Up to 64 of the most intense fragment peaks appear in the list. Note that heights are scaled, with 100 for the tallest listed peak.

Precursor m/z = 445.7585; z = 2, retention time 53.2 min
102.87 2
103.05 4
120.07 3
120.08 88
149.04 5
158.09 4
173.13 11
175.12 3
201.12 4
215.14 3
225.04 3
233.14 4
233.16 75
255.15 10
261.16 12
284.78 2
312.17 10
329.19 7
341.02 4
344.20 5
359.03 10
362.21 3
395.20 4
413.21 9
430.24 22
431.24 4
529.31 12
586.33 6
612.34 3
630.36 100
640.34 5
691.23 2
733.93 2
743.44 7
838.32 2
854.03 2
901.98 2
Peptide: FITVTGPR (confident, 99%)
Mods: none; Calculated mass: 889.5022 Da; Mass error: +0.3 ppm; Order not shown by the fragments: G6-P7
Fragment matches:
ion	m/z
immonium F	120.08
y1-17	158.09
TV-28 internal	173.13
y1	175.12
TV internal	201.12
IT internal	215.14
a2	233.16
y2-17	255.15
b2	261.16
y3-17	312.17
y3	329.19
b3-18	344.20
b3	362.21
y4-17	413.21
y4	430.24
y5	529.31
y6-18	612.34
y6	630.36
y7	743.44

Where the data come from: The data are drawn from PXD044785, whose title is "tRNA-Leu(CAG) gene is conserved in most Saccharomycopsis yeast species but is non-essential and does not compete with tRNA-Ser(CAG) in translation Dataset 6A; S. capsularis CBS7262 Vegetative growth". This sample is of Saccharomycopsis capsularis origin. Cells scraped from YPD agar; Preomics iST lysis, LysC/trypsin digestion, optional iST column fractionation; C18 nanoLC (60 min for fractions, 180 min for whole lysate) on Q Exactive, DDA top-12 HCD. Conditions of this sample: strain: CBS7262; material: cells; time: vegetative growth, 3 days; medium: YPD agar. Cleavage enzyme: trypsin. Instrument used: Q Exactive. Fragmentation used: HCD.